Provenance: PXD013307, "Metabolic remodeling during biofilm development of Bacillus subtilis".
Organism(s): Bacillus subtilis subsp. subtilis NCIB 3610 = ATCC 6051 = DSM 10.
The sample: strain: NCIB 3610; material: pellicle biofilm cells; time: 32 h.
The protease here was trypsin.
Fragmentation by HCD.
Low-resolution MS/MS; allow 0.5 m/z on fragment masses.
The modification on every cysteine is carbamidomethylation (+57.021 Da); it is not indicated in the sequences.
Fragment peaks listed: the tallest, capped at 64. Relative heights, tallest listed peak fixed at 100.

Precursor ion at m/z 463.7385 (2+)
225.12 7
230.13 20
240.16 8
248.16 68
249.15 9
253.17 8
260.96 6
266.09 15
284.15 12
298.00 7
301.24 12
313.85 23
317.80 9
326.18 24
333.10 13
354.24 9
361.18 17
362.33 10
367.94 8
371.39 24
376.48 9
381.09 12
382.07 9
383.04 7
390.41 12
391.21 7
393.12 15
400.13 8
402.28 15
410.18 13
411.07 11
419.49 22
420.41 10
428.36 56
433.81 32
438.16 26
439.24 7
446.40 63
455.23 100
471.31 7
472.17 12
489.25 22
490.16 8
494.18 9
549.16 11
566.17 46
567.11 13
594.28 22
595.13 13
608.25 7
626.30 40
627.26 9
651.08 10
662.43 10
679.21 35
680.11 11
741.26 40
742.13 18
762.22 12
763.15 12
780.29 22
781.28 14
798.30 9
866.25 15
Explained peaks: y2-H2O 230.13, y2 248.16, y5²⁺ 313.85, y3 361.18, y7²⁺ 428.36, b4 438.16, b4 isotope 439.24, y4-H2O 471.31, y4 489.25, y4 isotope 490.16, b5-NH3 549.16, b5 566.17, b5 isotope 567.11, y5-H2O 608.25, y5 626.30, y5 isotope 627.26, b6 679.21, b6 isotope 680.11, y6 741.26, y6 isotope 742.13, b7-H2O 762.22, b7 780.29, b7 isotope 781.28
Suggested sequence: ANDHQITK (confidence 99%)
Modified residues: none; Formula: C38H63N13O14; Share of listed intensity explained: 45%; Backbone bonds with an ion: 7 of 7; Protein: Endoribonuclease YloC (yloC, O34441); Protein positions: 264-271; Protein's organism: Bacillus subtilis; Precursor neutral mass: 925.462 Da